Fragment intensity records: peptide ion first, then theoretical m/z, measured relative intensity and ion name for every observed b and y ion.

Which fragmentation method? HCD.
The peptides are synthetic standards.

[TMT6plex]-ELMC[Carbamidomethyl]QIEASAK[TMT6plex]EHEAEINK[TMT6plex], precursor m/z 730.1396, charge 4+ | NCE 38
359.213 213 b1
376.276 425 y1
472.297 574 b2
490.319 786 y2
535.296 64 y7++
571.989 42 y11+++
595.668 64 y12+++
603.337 999 b3
638.683 85 y13+++
662.678 128 b13+++
676.377 64 y14+++
705.692 276 b14+++
732.445 404 y4
763.368 595 b4
772.385 213 b16+++
778.446 170 y9++
803.482 595 y5
810.080 42 b17+++
813.964 213 y10++
857.480 489 y11++
860.462 128 b11++
891.427 935 b5
892.999 638 y12++
924.984 234 b12++
932.525 234 y6
957.520 850 y13++
1004.511 149 b6
1014.062 213 y14++
1069.584 149 y7
1133.553 85 b7
1198.627 64 y8

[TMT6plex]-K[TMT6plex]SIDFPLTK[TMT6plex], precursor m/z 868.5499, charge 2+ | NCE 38
376.276 410 y1
451.789 170 b4++
477.323 300 y2
525.323 70 b5++
573.850 70 b6++
587.428 340 b1
590.407 40 y3
630.392 60 b7++
674.460 170 b2
680.916 20 b8++
687.460 529 y4
787.544 100 b3
834.529 569 y5
902.571 999 b4
949.556 100 y6
1049.640 230 b5
1062.640 40 y7
1146.692 40 b6
1149.672 110 y8
1259.776 70 b7
1360.824 40 b8

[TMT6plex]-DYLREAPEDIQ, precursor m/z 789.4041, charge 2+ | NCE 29
147.076 100 y1
260.160 20 y2
345.197 70 b1
453.748 30 b5++
489.266 20 b6++
508.260 10 b2
601.283 40 y5
602.314 70 b8++
621.345 10 b3
659.827 999 b9++
672.320 10 y6
716.370 160 b10++
906.488 10 b5
977.525 20 b6
1233.611 30 y10
1318.648 40 b9
1431.732 10 b10